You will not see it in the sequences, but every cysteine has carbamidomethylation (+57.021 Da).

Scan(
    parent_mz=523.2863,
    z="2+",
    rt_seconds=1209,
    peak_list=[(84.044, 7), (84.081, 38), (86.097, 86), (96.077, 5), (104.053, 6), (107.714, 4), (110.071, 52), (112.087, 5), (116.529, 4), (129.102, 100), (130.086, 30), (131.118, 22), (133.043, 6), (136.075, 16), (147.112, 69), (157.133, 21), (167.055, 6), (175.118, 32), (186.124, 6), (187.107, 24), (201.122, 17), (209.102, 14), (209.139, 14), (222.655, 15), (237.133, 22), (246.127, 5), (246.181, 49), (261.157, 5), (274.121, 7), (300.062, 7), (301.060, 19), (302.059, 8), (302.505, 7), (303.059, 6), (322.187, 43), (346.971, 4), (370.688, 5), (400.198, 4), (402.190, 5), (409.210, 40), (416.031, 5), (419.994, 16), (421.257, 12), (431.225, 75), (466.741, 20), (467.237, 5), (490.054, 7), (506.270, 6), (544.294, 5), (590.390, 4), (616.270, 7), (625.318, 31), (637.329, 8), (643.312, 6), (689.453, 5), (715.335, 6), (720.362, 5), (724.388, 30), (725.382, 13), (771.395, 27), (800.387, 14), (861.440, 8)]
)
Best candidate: LAHVYSEVK - 99%
Modified residues: none
Calculated mass: 1044.5604 Da
Backbone bonds with an ion: 6 of 8
Observed mass: 1044.558 Da
Order not fixed by the main ion series: Y5-E7
Fragment ions: 147.112 is y1 +K | 246.181 is y2 +V | 625.318 is y5 +YSE | 724.388 is y6 +V | 861.440 is y7 +H | 431.225 is y7++ | 466.741 is y8++ +A | 322.187 is b3 +LAH | 421.257 is b4 +V | 800.387 is b7 +YSE | 129.102 is y1-H2O | 130.086 is y1-NH3 | 157.133 is a2 | 209.102 is internal AH | 209.139 is internal HV-CO | 237.133 is internal HV | 400.198 is internal HVY | 84.044 is imm(E-H2O) | 84.081 is imm(K-NH3) | 86.097 is imm(L/I) | 110.071 is imm(H) | 136.075 is imm(Y)

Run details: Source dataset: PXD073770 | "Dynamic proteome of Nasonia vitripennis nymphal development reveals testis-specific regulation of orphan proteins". The sample material stems from Nasonia vitripennis. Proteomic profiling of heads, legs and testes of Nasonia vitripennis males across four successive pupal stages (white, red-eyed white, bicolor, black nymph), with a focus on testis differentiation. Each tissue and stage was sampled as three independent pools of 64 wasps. Cleaved with trypsin. Recorded on Q Exactive HF.